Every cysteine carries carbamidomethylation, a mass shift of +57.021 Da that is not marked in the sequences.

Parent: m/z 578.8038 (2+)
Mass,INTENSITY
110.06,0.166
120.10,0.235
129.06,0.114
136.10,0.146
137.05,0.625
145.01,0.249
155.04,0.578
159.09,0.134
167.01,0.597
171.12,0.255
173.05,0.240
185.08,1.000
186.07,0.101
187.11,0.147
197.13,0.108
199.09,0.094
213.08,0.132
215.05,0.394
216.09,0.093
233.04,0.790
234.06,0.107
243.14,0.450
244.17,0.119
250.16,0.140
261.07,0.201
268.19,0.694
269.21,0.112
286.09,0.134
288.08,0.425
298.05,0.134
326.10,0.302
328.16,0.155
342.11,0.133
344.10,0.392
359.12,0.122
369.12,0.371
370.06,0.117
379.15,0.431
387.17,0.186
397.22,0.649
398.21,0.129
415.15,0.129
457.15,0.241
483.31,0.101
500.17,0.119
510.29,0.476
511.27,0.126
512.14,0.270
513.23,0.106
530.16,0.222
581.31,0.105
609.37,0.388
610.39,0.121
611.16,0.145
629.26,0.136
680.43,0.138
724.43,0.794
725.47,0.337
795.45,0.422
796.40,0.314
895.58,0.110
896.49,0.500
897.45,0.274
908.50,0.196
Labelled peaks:
155.04 → y1
268.19 → y2
397.22 → y3
510.29 → y4
609.37 → y5
724.43 → y6
795.45 → y7
896.49 → y8
261.07 → b2
137.05 → y1-H2O
250.16 → y2-H2O
243.14 → b2-H2O
344.10 → b3-H2O
415.15 → b4-H2O
530.16 → b5-H2O
629.26 → b6-H2O
233.04 → a2
398.21 → y3 M+1
511.27 → y4 M+1
610.39 → y5 M+1
725.47 → y6 M+1
897.45 → y8 M+1
Best candidate: EMTADVIELK[Label:13C(6)15N(2)], 0.99
Modifications: a heavy SILAC label on K10; Elemental formula: C43[13C]6H85N9[15N]2O18S; Calculated monoisotopic mass: 1155.5937 Da; Mass error: -0.5 ppm; Matched intensity: 49%; Protein: Isoleucine--tRNA ligase, mitochondrial (IARS2, Q9NSE4); Location: 948-957

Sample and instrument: Taxon: Homo sapiens. Spectra were acquired on Orbitrap Fusion. Fragment tolerance: 0.5 m/z.